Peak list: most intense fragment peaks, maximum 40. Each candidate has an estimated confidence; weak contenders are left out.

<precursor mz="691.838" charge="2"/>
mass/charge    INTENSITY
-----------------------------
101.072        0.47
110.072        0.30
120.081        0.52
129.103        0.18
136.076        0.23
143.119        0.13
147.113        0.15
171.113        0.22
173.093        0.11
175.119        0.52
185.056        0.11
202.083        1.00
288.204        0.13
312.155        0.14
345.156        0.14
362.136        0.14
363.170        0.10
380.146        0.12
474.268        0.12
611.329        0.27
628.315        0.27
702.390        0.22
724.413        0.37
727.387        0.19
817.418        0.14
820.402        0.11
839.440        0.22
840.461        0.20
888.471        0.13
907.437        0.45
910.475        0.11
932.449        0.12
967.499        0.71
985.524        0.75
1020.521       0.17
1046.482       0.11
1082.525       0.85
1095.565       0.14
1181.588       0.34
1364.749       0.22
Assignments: y1 +R (175.12) | y4 +EAV (474.27) | y5 +H (611.33) | y6 +L (724.41) | y7 +D (839.44) | y8 +A (910.48) | y9 +G (967.50) | y10 +D (1082.53) | y11 +V (1181.59) | b2 +SN (202.08) | b2-NH3 (185.06) | int(AV-CO) (143.12) | int(AV) (171.11) | H immonium (110.07)
Peptide call: SNVDGADLHEAVR, probability 99%
PTMs: none
Share of listed intensity explained: 48%
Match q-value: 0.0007
From protein: Glucose-6-phosphate isomerase (pgi, A0ABY3Z9F7)
Residues: 184-196
Taxon: Streptomyces rimosus
Peptide ends: one end was not made by the enzyme
Residues whose order the peaks leave open: S1-N2, E10-V12

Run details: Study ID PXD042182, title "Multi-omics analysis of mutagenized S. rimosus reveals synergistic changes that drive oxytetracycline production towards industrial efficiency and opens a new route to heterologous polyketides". Sample organism: Streptomyces rimosus subsp. rimosus. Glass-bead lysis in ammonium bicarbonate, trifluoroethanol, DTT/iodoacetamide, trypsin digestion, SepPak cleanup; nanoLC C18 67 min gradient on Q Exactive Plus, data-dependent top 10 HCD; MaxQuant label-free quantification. Conditions of this sample: material: cells. The proteins underwent trypsin digestion. Fragments with a clear isotope pattern were recalculated as singly charged ions.